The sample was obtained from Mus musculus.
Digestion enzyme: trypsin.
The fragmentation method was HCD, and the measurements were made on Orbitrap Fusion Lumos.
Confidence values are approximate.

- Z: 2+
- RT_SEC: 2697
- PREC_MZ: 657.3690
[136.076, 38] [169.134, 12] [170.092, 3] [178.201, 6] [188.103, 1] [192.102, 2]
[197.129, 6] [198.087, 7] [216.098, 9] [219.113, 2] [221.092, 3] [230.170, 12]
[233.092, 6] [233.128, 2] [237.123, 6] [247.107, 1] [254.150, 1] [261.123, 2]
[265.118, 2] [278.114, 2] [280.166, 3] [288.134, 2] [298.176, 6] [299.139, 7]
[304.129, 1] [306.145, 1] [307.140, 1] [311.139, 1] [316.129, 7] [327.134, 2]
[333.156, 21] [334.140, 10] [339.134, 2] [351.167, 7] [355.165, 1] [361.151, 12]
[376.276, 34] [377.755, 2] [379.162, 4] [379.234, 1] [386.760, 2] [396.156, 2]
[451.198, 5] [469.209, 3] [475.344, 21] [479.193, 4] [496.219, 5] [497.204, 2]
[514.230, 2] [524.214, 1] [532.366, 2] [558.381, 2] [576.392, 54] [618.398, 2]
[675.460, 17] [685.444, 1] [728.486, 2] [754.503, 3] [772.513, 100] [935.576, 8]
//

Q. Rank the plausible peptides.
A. GGTYYPVTVK[TMT6plex] (99%)

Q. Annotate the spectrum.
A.
ion	m/z
imm(Y)	136.076
internal PV-CO	169.134
a3	188.103
internal PV	197.129
b3-H2O	198.087
b3	216.098
cleaved tag	230.170
internal YP-CO	233.128
internal TY-CO	237.123
internal TY-H2O	247.107
internal YP	261.123
internal TY	265.118
internal PVT-H2O	280.166
internal PVT	298.176
internal YY-CO	299.139
internal YY	327.134
a4	351.167
b4-H2O	361.151
y1	376.276
y5-H2O²⁺	377.755
b4	379.162
y5²⁺	386.760
y2	475.344
b5-H2O	524.214
y3-H2O	558.381
y3	576.392
y4	675.460
y5-H2O	754.503
y5	772.513
y6	935.576